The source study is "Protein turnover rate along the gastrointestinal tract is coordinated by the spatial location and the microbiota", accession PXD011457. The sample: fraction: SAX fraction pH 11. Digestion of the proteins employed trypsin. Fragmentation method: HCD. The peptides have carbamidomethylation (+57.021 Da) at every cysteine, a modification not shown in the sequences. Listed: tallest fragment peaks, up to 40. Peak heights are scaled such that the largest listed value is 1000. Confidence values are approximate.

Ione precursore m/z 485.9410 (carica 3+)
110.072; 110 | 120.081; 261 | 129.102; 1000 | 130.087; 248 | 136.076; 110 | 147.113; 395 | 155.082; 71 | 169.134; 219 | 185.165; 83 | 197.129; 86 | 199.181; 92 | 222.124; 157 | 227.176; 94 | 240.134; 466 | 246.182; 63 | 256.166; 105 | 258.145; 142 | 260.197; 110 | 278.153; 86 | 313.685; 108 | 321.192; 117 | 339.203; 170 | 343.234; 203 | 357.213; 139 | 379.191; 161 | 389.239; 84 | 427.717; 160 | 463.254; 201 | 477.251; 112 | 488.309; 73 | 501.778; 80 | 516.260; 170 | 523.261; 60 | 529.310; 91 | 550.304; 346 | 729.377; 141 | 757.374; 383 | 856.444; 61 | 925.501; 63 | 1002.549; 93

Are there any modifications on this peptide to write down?
The answer is no.

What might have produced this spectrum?
EKVPGPDRPHPVK
Estimated probability: 99%

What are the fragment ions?
110.072 (imm(H)), 129.102 (y1-H2O+), 130.087 (y1-NH3+), 147.113 (y1+), 240.134 (b2-H2O+), 246.182 (y2+), 258.145 (b2+), 339.203 (b3-H2O+), 343.234 (y3+), 357.213 (b3+), 501.778 (y9++), 523.261 (int(PGPDR)), 550.304 (y10++), 1002.549 (y9+)

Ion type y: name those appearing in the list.
y1, y2, y3, y9 and y10.

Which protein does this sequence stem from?
Scaffold attachment factor B2 (Safb2, Q80YR5), residues 546 to 558; number of other genes with the same peptide: 1.

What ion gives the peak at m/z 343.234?
The ion observed at m/z 343.234 is y3+. It represents the last 3 residues (PVK), charge 1+.